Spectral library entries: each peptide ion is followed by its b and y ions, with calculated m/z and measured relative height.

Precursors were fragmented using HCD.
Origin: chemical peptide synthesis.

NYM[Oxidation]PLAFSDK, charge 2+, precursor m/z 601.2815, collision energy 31
<peaks>
147.113 ; intensité 287 (y1)
262.140 ; intensité 67 (y2)
278.114 ; intensité 253 (b2)
284.142 ; intensité 67 (y5^2)
349.172 ; intensité 172 (y3)
389.211 ; intensité 84 (y7^2)
425.149 ; intensité 100 (b3)
462.728 ; intensité 66 (y8^2)
496.240 ; intensité 213 (y4)
522.202 ; intensité 10 (b4)
567.277 ; intensité 113 (y5)
680.361 ; intensité 24 (y6)
706.323 ; intensité 30 (b6)
777.414 ; intensité 999 (y7)
853.391 ; intensité 5 (b7)
924.450 ; intensité 135 (y8)
</peaks>

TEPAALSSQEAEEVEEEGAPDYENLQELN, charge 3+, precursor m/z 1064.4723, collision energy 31
<peaks>
133.061 ; intensité 999 (y1)
231.098 ; intensité 348 (b2)
246.145 ; intensité 484 (y2)
328.150 ; intensité 55 (b3)
375.187 ; intensité 133 (y3)
399.187 ; intensité 164 (b4)
470.225 ; intensité 655 (b5)
583.309 ; intensité 999 (b6)
616.330 ; intensité 93 (y5)
670.341 ; intensité 496 (b7)
730.373 ; intensité 120 (y6)
757.373 ; intensité 64 (b8)
859.416 ; intensité 23 (y7)
885.431 ; intensité 264 (b9)
1014.474 ; intensité 285 (b10)
1085.511 ; intensité 585 (b11)
1214.554 ; intensité 198 (b12)
1234.559 ; intensité 907 (y10)
1343.596 ; intensité 491 (b13)
1362.617 ; intensité 27 (y12)
1442.665 ; intensité 234 (b14)
1491.660 ; intensité 14 (y13)
1571.707 ; intensité 109 (b15)
1620.702 ; intensité 25 (y14)
1957.851 ; intensité 35 (b19)
</peaks>

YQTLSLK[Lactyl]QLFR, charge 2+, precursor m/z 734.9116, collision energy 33
<peaks>
175.119 ; intensité 163 (y1)
292.129 ; intensité 363 (b2)
322.187 ; intensité 108 (y2)
382.227 ; intensité 9 (y5^2)
393.177 ; intensité 125 (b3)
435.271 ; intensité 69 (y3)
438.769 ; intensité 8 (y6^2)
563.330 ; intensité 126 (y4)
593.293 ; intensité 9 (b5)
763.446 ; intensité 243 (y5)
876.530 ; intensité 197 (y6)
963.562 ; intensité 725 (y7)
1076.646 ; intensité 354 (y8)
1147.636 ; intensité 73 (b9)
1177.694 ; intensité 999 (y9)
1305.753 ; intensité 20 (y10)
</peaks>

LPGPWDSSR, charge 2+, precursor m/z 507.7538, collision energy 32
<peaks>
175.119 ; intensité 616 (y1)
211.144 ; intensité 63 (b2)
262.151 ; intensité 46 (y2)
268.166 ; intensité 67 (b3)
349.183 ; intensité 225 (y3)
365.218 ; intensité 4 (b4)
374.175 ; intensité 443 (y6^2)
402.685 ; intensité 45 (y7^2)
451.212 ; intensité 999 (y8^2)
464.210 ; intensité 139 (y4)
650.289 ; intensité 51 (y5)
747.342 ; intensité 172 (y6)
804.363 ; intensité 508 (y7)
840.389 ; intensité 8 (b8)
901.416 ; intensité 69 (y8)
</peaks>

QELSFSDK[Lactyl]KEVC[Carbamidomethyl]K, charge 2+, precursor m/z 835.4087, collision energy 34
<peaks>
147.113 ; intensité 999 (y1)
258.108 ; intensité 270 (b2)
371.193 ; intensité 167 (b3)
458.225 ; intensité 441 (b4)
605.293 ; intensité 471 (b5)
692.325 ; intensité 253 (b6)
807.352 ; intensité 370 (b7)
</peaks>

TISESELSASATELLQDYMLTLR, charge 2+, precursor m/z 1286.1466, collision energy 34
<peaks>
175.119 ; intensité 999 (y1)
215.139 ; intensité 314 (b2)
389.251 ; intensité 708 (y3)
647.288 ; intensité 273 (b6)
796.439 ; intensité 793 (y6)
911.466 ; intensité 314 (y7)
1039.524 ; intensité 584 (y8)
1152.608 ; intensité 468 (y9)
1495.782 ; intensité 815 (y12)
1566.820 ; intensité 748 (y13)
1653.852 ; intensité 651 (y14)
1724.889 ; intensité 518 (y15)
1811.921 ; intensité 448 (y16)
</peaks>

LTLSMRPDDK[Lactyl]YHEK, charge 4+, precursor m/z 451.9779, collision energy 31
<peaks>
147.113 ; intensité 246 (y1)
207.111 ; intensité 10 (y3^2)
215.139 ; intensité 415 (b2)
276.155 ; intensité 228 (y2)
288.642 ; intensité 16 (y4^2)
336.154 ; intensité 7 (y7^3)
388.701 ; intensité 50 (y5^2)
400.228 ; intensité 14 (b7^2)
413.214 ; intensité 68 (y3)
446.214 ; intensité 20 (y6^2)
464.219 ; intensité 27 (y10^3)
493.230 ; intensité 121 (y11^3)
530.924 ; intensité 75 (y12^3)
546.296 ; intensité 7 (b5)
552.254 ; intensité 18 (y8^2)
576.278 ; intensité 58 (y4)
630.304 ; intensité 67 (y9^2)
695.825 ; intensité 268 (y10^2)
739.341 ; intensité 999 (y11^2)
776.394 ; intensité 64 (y5)
795.883 ; intensité 50 (y12^2)
891.421 ; intensité 56 (y6)
1103.500 ; intensité 29 (y8)
</peaks>